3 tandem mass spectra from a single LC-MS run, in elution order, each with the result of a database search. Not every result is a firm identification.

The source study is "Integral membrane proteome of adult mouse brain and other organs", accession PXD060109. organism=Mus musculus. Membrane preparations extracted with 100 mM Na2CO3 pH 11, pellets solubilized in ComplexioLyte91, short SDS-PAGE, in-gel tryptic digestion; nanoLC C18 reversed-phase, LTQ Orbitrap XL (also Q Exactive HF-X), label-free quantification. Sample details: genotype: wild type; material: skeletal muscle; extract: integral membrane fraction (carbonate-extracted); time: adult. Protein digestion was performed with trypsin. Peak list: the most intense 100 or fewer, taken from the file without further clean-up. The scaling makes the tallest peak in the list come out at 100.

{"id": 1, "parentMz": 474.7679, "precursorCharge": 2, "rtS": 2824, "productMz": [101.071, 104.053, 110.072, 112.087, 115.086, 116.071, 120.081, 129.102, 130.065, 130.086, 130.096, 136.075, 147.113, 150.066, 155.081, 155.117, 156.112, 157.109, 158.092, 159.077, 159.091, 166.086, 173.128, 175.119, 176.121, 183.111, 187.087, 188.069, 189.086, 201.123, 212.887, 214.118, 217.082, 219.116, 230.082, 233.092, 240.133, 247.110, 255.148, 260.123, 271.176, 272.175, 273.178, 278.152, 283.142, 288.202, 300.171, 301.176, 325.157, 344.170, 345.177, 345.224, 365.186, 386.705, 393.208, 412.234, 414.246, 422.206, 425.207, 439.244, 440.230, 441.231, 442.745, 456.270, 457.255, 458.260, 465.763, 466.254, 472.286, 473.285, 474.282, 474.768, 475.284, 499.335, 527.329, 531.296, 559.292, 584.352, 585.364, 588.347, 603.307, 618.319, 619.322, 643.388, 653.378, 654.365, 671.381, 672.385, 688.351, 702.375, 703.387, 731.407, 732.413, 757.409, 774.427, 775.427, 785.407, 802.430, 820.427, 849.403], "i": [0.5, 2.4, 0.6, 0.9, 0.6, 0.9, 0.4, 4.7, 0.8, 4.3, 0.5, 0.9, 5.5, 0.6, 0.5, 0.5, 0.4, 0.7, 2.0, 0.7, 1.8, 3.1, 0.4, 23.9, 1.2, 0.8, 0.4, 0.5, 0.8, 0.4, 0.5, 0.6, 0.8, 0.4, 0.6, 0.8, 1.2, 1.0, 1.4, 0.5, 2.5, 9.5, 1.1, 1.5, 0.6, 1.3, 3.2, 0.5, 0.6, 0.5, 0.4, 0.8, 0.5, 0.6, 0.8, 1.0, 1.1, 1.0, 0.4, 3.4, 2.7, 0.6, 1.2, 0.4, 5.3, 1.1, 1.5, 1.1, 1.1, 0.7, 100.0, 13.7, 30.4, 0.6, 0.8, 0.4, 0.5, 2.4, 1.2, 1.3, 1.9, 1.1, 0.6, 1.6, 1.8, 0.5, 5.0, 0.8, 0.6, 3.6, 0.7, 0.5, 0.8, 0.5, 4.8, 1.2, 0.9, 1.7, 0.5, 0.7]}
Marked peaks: nothing assigned
Proposed sequence: unknown

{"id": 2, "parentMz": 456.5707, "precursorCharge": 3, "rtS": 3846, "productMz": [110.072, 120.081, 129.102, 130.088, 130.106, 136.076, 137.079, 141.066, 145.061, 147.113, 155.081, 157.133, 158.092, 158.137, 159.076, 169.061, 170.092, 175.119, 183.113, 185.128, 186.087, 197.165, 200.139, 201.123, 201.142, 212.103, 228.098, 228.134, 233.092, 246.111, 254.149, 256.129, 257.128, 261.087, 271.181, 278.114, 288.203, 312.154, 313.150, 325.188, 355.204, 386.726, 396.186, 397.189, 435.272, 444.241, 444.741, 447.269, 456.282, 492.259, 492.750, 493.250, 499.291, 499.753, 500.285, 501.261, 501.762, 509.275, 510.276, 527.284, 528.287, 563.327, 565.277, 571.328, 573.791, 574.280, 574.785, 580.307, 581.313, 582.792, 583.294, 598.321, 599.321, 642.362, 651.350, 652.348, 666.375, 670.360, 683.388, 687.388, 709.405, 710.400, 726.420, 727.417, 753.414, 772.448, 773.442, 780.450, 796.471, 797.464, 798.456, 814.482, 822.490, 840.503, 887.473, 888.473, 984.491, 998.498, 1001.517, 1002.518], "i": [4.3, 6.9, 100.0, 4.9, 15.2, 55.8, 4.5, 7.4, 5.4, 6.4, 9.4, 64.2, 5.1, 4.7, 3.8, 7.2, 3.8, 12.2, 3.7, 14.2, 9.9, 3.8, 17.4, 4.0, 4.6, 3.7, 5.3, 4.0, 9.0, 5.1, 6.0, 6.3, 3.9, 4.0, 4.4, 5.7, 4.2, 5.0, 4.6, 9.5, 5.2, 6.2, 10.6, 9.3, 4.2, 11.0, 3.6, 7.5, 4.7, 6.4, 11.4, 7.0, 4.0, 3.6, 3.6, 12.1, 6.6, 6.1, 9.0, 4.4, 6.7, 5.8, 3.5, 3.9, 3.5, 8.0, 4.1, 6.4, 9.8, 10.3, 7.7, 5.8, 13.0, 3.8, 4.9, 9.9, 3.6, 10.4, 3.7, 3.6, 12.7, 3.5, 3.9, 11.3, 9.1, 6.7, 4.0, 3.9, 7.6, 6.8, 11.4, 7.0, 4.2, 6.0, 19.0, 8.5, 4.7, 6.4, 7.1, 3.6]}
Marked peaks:
| m/z | ion |
|---|---|
| 147.113 | y1 |
| 753.414 | y6 |
| 998.498 | y8 |
| 499.753 | y8^2 |
| 186.087 | b2 |
| 257.128 | b3 |
| 129.102 | y1-18 |
| 130.088 | y1-17 |
| 169.061 | b2-17 |
| 158.092 | a2 |
| 136.076 | immonium Y |
| 130.106 | y1-18 13C |
| 137.079 | immonium Y 13C |
Proposed sequence: ANAINMSDKLYK
How sure: 99%
Also possible: none in contention
Precursor error: -0.9 ppm; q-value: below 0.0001

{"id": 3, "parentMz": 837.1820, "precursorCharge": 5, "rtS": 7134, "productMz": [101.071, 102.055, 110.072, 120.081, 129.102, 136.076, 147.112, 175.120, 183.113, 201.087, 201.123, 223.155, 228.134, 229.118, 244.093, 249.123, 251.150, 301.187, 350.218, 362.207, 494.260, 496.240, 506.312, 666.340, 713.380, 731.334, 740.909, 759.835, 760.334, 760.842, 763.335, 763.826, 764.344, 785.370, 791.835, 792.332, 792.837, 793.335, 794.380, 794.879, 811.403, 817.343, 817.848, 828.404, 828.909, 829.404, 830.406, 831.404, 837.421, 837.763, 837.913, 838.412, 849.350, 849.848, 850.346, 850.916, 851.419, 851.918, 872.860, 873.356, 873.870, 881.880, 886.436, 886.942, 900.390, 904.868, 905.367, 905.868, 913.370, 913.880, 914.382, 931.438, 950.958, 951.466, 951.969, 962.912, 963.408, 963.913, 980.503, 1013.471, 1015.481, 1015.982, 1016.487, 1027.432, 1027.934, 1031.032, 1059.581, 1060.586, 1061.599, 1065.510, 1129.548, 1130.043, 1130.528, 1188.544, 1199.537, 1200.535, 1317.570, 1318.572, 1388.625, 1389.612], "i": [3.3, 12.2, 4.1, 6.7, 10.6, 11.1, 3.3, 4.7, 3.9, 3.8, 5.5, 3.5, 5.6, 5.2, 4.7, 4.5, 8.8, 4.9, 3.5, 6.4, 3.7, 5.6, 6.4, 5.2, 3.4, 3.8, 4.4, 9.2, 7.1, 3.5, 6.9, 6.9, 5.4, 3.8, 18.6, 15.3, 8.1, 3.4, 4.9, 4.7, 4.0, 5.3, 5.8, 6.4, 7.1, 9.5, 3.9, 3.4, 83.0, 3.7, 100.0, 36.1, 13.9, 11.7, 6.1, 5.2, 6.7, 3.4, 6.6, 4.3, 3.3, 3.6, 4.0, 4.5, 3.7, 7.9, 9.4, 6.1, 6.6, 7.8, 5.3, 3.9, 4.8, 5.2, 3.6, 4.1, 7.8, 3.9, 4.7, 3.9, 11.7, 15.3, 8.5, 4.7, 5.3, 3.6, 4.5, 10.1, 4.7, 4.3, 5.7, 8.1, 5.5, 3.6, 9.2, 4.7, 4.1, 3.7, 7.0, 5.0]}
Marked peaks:
| m/z | ion |
|---|---|
| 147.112 | y1 |
| 301.187 | y3 |
| 1199.537 | y10 |
| 763.335 | y13^2 |
| 791.835 | y14^2 |
| 849.350 | y15^2 |
| 913.370 | y16^2 |
| 962.912 | y17^2 |
| 1027.432 | y18^2 |
| 251.150 | b2 |
| 350.218 | b3 |
| 506.312 | b5 |
| 666.340 | b6 |
| 829.404 | b7 |
| 1188.544 | b10 |
| 1317.570 | b11 |
| 1388.625 | b12 |
| 794.380 | b14^2 |
| 850.916 | b15^2 |
| 886.436 | b16^2 |
| 950.958 | b17^2 |
| 1015.481 | b18^2 |
| 1129.548 | b20^2 |
| 129.102 | y1-18 |
| 759.835 | y14-64^2 |
| 904.868 | y16-17^2 |
| 811.403 | b7-18 |
| 785.370 | b14-18^2 |
| 223.155 | a2 |
| 201.087 | internal EA |
| 201.123 | internal EV-28 |
| 228.134 | internal VQ |
| 229.118 | internal EV |
| 244.093 | internal QD |
| 101.071 | immonium Q |
| 102.055 | immonium E |
| 110.072 | immonium H |
| 120.081 | immonium F |
| 136.076 | immonium Y |
| 760.334 | y14-64^2 13C |
| 760.842 | y14-64^2 13C2 |
| 792.332 | y14^2 13C |
| 792.837 | y14^2 13C2 |
| 793.335 | y14^2 13C3 |
| 794.879 | b14^2 13C |
| 830.406 | b7 13C |
| 831.404 | b7 13C2 |
| 849.848 | y15^2 13C |
| 850.346 | y15^2 13C2 |
| 851.419 | b15^2 13C |
| 851.918 | b15^2 13C2 |
| 886.942 | b16^2 13C |
| 905.367 | y16-17^2 13C |
| 905.868 | y16-17^2 13C2 |
| 951.466 | b17^2 13C |
| 951.969 | b17^2 13C2 |
| 963.408 | y17^2 13C |
| 963.913 | y17^2 13C2 |
| 1015.982 | b18^2 13C |
| 1016.487 | b18^2 13C2 |
| 1027.934 | y18^2 13C |
| 1130.043 | b20^2 13C |
| 1200.535 | y10 13C |
| 1318.572 | b11 13C |
Proposed sequence: HLVGVC[+57.0215]YTEEEAKALAEEVEVQDGPNDDGEM[+15.9949]FM[+15.9949]RPGK
How sure: 99%
Also possible: none in contention
Precursor error: +1.7 ppm; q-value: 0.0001